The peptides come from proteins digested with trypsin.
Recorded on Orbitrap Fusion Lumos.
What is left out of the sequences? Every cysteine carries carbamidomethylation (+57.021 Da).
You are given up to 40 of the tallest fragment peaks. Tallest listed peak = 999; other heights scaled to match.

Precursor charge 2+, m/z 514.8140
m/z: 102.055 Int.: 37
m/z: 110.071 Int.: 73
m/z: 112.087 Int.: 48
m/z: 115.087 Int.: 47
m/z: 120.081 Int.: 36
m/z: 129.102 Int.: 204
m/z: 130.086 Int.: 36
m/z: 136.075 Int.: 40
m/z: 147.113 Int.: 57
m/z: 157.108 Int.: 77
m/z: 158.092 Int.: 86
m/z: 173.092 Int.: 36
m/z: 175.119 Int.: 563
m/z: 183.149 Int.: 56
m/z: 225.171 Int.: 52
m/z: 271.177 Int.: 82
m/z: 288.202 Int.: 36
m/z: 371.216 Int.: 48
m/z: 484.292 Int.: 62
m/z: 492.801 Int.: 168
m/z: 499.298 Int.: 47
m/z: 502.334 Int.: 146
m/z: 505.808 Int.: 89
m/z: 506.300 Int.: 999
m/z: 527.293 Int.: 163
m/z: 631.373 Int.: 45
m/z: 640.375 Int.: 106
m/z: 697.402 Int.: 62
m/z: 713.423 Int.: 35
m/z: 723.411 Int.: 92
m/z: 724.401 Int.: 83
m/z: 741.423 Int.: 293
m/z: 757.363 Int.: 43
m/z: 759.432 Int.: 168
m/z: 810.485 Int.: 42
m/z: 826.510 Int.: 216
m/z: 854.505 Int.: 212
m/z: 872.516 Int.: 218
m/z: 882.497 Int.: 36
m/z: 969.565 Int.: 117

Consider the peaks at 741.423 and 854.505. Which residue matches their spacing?
The gap equals 113.082 and corresponds to leucine or isoleucine (L/I), which has a residue mass of 113.084.

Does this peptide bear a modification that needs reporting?
No, none.

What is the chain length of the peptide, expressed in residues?
The peptide has 8 residues.

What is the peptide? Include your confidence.
RIQELTIR
Est. probability: 99%
Competing matches: none

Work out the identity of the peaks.
imm. E 102.055, imm. R-NH3 112.087, y(1)-H2O 157.108, y(1)-NH3 158.092, y(1) 175.119, y(2)-NH3 271.177, y(2) 288.202, b(6)^2+ 371.216, a(4) 499.298, y(4) 502.334, prec-H2O^2+ 505.808, prec-NH3^2+ 506.300, b(4) 527.293, y(5) 631.373, b(5) 640.375, a(6) 713.423, b(6)-H2O 723.411, b(6)-NH3 724.401, b(6) 741.423, y(6) 759.432, a(7) 826.510, b(7) 854.505, y(7) 872.516

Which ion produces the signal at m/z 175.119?
mz=175.119; ion=y(1); description=the last residue (R), charge 1+

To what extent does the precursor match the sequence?
The theoretical value, m/z 514.8142, yields a relative error of -0.4 ppm.

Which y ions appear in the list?
y1, y2, y4, y5, y6 and y7.